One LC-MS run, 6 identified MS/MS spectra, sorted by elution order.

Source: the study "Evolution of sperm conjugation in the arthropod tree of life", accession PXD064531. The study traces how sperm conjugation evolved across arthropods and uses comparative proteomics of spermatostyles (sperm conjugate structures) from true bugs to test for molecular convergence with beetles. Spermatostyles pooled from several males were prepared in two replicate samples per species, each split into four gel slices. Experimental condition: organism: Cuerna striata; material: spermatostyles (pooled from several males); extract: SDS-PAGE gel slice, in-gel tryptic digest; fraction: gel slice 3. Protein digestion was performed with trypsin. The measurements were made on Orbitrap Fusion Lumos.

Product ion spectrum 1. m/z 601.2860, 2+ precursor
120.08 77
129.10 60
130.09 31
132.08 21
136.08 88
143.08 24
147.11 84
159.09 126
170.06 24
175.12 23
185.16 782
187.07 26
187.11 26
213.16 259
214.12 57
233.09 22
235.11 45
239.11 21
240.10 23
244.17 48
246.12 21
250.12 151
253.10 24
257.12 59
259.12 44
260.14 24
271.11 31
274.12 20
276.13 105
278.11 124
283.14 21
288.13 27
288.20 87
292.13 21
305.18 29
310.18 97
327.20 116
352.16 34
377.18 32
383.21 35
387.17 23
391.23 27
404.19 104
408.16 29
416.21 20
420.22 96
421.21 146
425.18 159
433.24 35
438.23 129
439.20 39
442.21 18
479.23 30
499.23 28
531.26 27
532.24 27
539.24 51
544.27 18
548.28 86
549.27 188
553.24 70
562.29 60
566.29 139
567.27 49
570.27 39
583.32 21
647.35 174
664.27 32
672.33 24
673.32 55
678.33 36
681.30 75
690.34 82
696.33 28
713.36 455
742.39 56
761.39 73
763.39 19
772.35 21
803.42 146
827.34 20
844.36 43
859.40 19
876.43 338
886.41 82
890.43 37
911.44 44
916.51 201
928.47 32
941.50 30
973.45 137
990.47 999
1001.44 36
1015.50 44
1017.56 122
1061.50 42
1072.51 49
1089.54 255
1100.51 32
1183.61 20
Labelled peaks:
ion	m/z
imm F	120.08
y1-H2O+	129.10
y1-NH3+	130.09
y1+	147.11
imm W	159.09
b2+	187.07
y2+	244.17
y3+	391.23
y6+	742.39
y7-NH3+	911.44
y7+	928.47
y8+	1015.50
Plausible peptides:
1) ADSWDVHFPK - very likely, 90%
Modified residues: none
Precursor mass error: +0.9 ppm
Explained intensity: 8%
Bonds covered: 6 of 9
Likely interfering peptide: IVNYFQQYK, charge 2, m/z 601.81; its peaks: b2+ 213.16, y2+ 310.18, b3+ 327.20, y3+ 438.23, y4+ 566.29, y5+ 713.36, y6+ 876.43, y7+ 990.47, y8+ 1089.54

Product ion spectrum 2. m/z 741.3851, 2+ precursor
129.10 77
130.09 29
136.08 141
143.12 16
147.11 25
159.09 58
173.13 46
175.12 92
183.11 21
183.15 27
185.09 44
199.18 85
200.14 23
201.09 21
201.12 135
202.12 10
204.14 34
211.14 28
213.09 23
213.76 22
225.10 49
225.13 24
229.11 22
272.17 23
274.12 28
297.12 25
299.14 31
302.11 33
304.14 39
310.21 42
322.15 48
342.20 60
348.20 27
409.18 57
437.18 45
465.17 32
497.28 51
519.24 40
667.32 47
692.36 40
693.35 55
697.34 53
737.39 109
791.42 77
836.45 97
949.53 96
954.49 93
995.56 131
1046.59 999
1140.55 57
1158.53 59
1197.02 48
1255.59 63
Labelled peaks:
ion	m/z
y1-NH3+	130.09
imm Y	136.08
y1+	147.11
imm W	159.09
a2+	199.18
b3+	342.20
y6+	692.36
y7+	791.42
y8+	954.49
y10+	1255.59
Plausible peptides:
1) ILDWYVSNTDKK - near certain, 99%
Modified residues: none
Precursor mass error: -0.4 ppm
Explained intensity: 18%
Bonds covered: 6 of 11

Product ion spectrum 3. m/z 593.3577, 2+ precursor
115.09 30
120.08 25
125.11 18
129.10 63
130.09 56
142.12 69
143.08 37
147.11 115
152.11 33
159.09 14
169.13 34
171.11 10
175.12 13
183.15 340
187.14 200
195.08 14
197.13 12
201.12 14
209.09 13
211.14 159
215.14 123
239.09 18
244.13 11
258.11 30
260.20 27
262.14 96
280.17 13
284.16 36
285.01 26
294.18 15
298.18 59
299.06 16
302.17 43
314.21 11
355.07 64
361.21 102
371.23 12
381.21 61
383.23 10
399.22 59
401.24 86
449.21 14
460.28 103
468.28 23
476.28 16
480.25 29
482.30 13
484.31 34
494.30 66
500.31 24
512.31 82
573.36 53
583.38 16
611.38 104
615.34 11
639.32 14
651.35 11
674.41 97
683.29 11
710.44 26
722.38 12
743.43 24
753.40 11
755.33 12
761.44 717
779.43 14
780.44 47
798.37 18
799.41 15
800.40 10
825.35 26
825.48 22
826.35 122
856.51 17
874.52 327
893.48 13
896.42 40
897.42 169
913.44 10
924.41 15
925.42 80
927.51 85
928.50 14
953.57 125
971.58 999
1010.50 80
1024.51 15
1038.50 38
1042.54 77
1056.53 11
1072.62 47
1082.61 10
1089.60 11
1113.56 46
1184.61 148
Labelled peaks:
ion	m/z
y1-H2O+	129.10
y1-NH3+	130.09
y1+	147.11
int(PL-CO)	183.15
a2+	187.14
b2-H2O+	197.13
int(LS)	201.12
int(PL)	211.14
b2+	215.14
y2-H2O+	244.13
y2+	262.14
int(PLS-H2O)	280.17
int(LST-H2O)	284.16
b3-H2O+	294.18
int(PLS)	298.18
int(LST)	302.17
int(TIV)	314.21
y3+	361.21
int(TPLS)	399.22
int(STIV)	401.24
y4+	460.28
a5+	484.31
b5-H2O+	494.30
b5+	512.31
y5+	573.36
int(PLSTIV)	611.38
y6+	674.41
y7-H2O+	743.43
y7+	761.44
y8-H2O+	856.51
y8+	874.52
y9-H2O+	953.57
y9+	971.58
y10+	1072.62
Plausible peptides:
1) LTPLSTIVVDK - near certain, 99%
Modified residues: none
Precursor mass error: -0.7 ppm
Explained intensity: 69%
Bonds covered: 10 of 10

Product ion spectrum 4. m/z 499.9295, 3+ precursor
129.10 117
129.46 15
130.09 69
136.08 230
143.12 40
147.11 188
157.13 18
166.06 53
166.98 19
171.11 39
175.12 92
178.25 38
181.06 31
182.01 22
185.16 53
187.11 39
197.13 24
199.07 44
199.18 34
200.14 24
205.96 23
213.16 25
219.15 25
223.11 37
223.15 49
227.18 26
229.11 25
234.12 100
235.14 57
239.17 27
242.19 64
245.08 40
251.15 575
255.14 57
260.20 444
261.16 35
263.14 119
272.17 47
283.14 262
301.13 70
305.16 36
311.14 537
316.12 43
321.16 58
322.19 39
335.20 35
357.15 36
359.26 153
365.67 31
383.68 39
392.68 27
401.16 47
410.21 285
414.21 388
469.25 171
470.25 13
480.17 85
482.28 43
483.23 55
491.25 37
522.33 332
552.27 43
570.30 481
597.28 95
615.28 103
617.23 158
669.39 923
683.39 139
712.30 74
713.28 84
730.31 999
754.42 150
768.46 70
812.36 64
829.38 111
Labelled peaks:
ion	m/z
y1-NH3+	130.09
imm Y	136.08
y1+	147.11
int(VL-CO)	185.16
int(VL)	213.16
a2+	223.15
int(YV-CO)	235.14
y2-H2O+	242.19
b2+	251.15
y2+	260.20
int(YV)	263.14
int(FY-CO)	283.14
int(HY)	301.13
int(FY)	311.14
y5++	335.20
y3+	359.26
int(VFY)	410.21
b3+	414.21
int(YSND)	480.17
b4-H2O+	483.23
y4+	522.33
b5-H2O+	597.28
b5+	615.28
y5+	669.39
b6-H2O+	712.30
b6-NH3+	713.28
b6+	730.31
y6+	768.46
b7-NH3+	812.36
b7+	829.38
Plausible peptides:
1) LHYSNDVFYVLK - near certain, 99%
Modified residues: none
Precursor mass error: +0.2 ppm
Explained intensity: 71%
Bonds covered: 9 of 11

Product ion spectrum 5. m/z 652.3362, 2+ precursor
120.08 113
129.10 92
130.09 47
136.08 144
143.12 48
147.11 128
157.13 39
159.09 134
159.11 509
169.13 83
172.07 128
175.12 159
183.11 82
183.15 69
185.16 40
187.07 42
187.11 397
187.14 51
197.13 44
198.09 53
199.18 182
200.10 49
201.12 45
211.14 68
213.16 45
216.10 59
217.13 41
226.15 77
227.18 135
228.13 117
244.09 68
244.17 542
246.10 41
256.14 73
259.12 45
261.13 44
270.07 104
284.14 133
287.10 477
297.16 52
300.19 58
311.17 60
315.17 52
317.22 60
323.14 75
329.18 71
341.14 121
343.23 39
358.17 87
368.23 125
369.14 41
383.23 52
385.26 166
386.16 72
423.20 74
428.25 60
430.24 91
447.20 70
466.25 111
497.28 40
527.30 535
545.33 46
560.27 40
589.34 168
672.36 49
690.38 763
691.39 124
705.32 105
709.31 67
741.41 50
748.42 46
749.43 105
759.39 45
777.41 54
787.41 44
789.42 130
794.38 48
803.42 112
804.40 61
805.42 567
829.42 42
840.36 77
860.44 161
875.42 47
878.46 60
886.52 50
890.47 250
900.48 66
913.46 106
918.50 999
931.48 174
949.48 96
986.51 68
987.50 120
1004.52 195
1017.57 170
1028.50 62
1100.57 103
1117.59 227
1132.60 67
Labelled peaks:
ion	m/z
imm F	120.08
b2+	172.07
y1+	175.12
b3-NH3+	270.07
b3+	287.10
a4+	358.17
y3-NH3+	368.23
b4-NH3+	369.14
y3+	385.26
b4+	386.16
y5+	589.34
y7-H2O+	787.41
y7+	805.42
y8-H2O+	900.48
y8+	918.50
y9+	1017.57
y10+	1132.60
Plausible peptides:
1) GNDVLDTGFPIR - near certain, 99%
Modified residues: none
Precursor mass error: +0.8 ppm
Explained intensity: 28%
Bonds covered: 7 of 11
Likely interfering peptide: LDVHEDMWQEEVEGLK, charge 3, m/z 652.97; its peaks: y1+ 147.11, y3+ 317.22, y5+ 545.33, b6+ 709.31, y7+ 803.42

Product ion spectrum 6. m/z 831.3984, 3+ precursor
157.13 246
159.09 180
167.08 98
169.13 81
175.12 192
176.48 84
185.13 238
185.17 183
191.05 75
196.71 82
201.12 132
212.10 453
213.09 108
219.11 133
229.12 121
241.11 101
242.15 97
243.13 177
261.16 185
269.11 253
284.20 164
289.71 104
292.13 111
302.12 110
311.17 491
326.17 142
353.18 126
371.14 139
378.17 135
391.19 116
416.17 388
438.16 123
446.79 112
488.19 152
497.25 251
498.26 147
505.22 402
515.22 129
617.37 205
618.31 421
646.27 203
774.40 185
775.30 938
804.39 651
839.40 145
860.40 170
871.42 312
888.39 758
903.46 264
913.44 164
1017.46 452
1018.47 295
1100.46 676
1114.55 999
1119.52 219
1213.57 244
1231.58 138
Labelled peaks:
ion	m/z
imm W	159.09
int(PN)	212.10
a2+	241.11
int(EL)	243.13
int(LF)	261.16
b2+	269.11
int(PNV)	311.17
y3+	391.19
b3+	416.17
y4-NH3+	488.19
int(PNVW)	497.25
y4+	505.22
int(HFTE)	515.22
y5+	618.31
b5+	646.27
b6+	775.30
y6+	804.39
a7+	860.40
b7+	888.39
y7+	903.46
b9-H2O+	1100.46
y9+	1114.55
b10-H2O+	1213.57
b10+	1231.58
Plausible peptides:
1) MHFTEELETLFPNVWLNDEK - near certain, 99%
Modified residues: none
Precursor mass error: +0.2 ppm
Explained intensity: 62%
Bonds covered: 12 of 19